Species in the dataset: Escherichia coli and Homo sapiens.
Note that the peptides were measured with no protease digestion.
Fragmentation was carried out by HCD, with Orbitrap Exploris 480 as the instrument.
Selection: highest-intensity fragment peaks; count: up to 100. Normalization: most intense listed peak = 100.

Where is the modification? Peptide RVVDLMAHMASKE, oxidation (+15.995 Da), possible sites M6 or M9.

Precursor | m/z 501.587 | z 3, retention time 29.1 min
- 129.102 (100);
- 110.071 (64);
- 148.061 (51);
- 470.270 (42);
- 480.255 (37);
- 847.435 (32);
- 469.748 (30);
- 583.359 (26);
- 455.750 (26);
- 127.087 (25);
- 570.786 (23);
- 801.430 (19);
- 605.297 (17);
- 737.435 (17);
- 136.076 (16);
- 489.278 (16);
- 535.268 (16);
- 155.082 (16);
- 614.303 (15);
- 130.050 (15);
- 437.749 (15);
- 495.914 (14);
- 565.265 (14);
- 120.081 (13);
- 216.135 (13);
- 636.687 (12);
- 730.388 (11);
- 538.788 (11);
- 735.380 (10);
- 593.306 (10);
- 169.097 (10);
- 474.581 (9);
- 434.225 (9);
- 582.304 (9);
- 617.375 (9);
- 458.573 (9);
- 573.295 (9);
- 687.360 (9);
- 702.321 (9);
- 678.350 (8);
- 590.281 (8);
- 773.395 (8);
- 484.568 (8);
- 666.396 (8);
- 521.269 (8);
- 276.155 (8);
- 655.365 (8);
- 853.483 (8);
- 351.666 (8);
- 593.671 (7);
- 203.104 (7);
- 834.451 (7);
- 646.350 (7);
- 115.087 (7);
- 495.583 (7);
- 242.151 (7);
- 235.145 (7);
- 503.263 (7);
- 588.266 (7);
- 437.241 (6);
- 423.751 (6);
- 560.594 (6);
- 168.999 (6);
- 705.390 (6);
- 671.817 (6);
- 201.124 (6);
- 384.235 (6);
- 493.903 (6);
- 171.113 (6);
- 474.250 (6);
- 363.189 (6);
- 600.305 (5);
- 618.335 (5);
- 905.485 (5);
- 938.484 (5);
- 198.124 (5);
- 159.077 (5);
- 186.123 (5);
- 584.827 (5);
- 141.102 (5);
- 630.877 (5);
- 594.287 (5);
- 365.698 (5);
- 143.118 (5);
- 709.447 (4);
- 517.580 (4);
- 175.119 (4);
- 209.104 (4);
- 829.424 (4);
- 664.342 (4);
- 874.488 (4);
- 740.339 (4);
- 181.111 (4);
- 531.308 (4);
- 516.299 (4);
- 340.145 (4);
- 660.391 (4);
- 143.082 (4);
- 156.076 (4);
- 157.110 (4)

It sits on M6: RVVDLM[+15.9949]AHMASKE. It is M6, and not M9, that fits b8^2 at 469.748, y5 at 565.265 and b7 at 801.430.

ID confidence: 99%
Fragment assignments: 110.07 = immonium H, 120.08 = b2-NH3^2, 130.05 = y1-H2O, 148.06 = y1, 209.10 = y4-NH3^2, 276.16 = y2, 340.15 = internal AHM, 351.67 = y6^2, 363.19 = y3, 365.70 = b6^2, 434.23 = y4, 469.75 = b8^2, 470.27 = b4, 480.26 = parent-CH4SO^3, 495.58 = parent-H2O^3, 495.91 = parent-NH3^3, 535.27 = b9^2, 565.27 = y5, 570.79 = b10^2, 583.36 = b5, 605.30 = b11-H2O^2, 614.30 = b11^2, 666.40 = b6-CH4SO, 678.35 = b12^2, 702.32 = y6, 730.39 = b6, 737.44 = b7-CH4SO, 801.43 = b7, 874.49 = b8-CH4SO, 938.48 = b8